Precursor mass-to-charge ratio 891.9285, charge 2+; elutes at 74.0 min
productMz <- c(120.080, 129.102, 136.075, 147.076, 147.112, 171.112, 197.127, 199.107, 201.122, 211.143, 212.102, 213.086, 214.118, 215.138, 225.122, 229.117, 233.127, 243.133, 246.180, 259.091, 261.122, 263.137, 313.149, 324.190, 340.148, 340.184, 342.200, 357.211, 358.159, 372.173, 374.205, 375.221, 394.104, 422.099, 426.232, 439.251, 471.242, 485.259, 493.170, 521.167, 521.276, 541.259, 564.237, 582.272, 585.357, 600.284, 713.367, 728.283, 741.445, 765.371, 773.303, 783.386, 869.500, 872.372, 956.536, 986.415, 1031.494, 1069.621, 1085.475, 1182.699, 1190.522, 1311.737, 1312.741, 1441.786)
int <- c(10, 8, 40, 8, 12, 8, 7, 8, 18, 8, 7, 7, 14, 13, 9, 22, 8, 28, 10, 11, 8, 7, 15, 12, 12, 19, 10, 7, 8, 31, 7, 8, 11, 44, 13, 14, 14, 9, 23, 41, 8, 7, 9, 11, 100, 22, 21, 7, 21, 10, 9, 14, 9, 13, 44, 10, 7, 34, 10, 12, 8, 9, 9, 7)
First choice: ELDPTNITFYTNNAAV
Match probability: 0.85
Other contenders: nothing close
Mods: none
Intensity explained: 17%
Backbone bonds with an ion: 5 of 15
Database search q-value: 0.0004
Cleavage: one end was not made by the enzyme
Ion assignments: y4 = 374.205, b2 = 243.133, b3 = 358.159, b7 = 783.386, b9 = 1031.494, y2-18 = 171.112, b2-18 = 225.122, b3-18 = 340.148, b7-18 = 765.371, a2 = 215.138, imm F = 120.080, imm Y = 136.075

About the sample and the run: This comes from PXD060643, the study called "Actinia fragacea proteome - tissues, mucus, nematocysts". This sample is of Actinia fragacea origin. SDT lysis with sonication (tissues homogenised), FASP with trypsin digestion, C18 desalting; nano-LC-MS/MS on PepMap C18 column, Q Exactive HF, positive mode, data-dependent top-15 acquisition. The sample: extract: SDT buffer protein extract, trypsin digest. Protease for the digest: trypsin. Data were collected with HCD fragmentation on Q Exactive HF.